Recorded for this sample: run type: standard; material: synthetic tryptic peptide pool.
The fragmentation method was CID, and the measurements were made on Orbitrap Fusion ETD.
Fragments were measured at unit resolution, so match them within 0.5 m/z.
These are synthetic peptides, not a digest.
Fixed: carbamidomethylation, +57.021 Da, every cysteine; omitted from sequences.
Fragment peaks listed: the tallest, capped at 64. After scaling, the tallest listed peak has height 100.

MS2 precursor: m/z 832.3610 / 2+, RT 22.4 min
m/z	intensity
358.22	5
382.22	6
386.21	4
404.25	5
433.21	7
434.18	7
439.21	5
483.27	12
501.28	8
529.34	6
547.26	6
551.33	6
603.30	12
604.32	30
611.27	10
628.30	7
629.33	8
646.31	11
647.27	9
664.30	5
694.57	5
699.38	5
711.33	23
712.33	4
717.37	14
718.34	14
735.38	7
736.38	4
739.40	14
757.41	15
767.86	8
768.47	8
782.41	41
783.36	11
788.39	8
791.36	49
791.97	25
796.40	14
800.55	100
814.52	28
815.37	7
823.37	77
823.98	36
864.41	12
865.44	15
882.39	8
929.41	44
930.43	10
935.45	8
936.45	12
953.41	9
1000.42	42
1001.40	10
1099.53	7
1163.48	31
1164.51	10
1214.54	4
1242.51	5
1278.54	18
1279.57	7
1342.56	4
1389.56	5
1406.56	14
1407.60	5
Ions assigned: 551.33 is y4; 711.33 is y5; 782.41 is y6; 929.41 is y7; 1000.42 is y8; 1163.48 is y9; 1278.54 is y10; 1406.56 is y11; 767.86 is y12(2+); 386.21 is b3; 501.28 is b4; 664.30 is b5; 735.38 is b6; 882.39 is b7; 953.41 is b8; 1242.51 is b10; 404.25 is y3-H2O; 1389.56 is y11-NH3; 483.27 is b4-H2O; 646.31 is b5-H2O; 717.37 is b6-H2O; 718.34 is b6-NH3; 864.41 is b7-H2O; 865.44 is b7-NH3; 935.45 is b8-H2O; 936.45 is b8-NH3; 358.22 is a3; 1214.54 is a10; 1342.56 is a11; 823.37 is p-H2O(2+); 712.33 is y5 iso1; 736.38 is b6 iso1; 783.36 is y6 iso1; 930.43 is y7 iso1; 1001.40 is y8 iso1; 1164.51 is y9 iso1; 1279.57 is y10 iso1; 1407.60 is y11 iso1
Peptide: EKQDYAFACEQM[Oxidation]K
How sure: almost certain, 99%
Modified residues: oxidation on M12 | Formula: C70H106N18O25S2 | Theoretical neutral mass: 1662.7018 Da | Backbone bonds with an ion: 10 of 12 | Measured neutral mass: 1662.707 Da